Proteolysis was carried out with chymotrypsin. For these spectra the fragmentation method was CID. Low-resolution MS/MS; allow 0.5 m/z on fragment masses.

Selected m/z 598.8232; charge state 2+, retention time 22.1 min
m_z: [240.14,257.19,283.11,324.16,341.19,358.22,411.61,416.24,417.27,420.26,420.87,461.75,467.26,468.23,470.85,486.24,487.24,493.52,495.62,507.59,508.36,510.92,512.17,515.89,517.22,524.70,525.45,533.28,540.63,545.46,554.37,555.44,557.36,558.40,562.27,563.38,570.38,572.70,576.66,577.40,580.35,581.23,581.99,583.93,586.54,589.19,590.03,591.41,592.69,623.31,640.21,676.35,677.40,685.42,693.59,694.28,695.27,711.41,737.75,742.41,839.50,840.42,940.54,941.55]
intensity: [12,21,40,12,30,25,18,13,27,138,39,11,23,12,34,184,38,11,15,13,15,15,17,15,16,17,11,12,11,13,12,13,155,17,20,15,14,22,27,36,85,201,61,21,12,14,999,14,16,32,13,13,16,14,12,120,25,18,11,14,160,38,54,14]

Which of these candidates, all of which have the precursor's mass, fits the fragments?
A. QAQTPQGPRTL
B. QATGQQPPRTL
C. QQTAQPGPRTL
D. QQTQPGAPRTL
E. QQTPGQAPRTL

It is E, QQTPGQAPRTL.

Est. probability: 0.99
Fragment annotation:
257.19 b2
341.19 b3-NH3
358.22 b3
420.26 y8++
470.85 y9++
486.24 y4
487.24 y4 isotope
557.36 y5
558.40 y5 isotope
590.03 precursor-H2O++
623.31 b6-NH3
694.28 b7-NH3
695.27 b7-NH3 isotope
839.50 y8
840.42 y8 isotope
940.54 y9
941.55 y9 isotope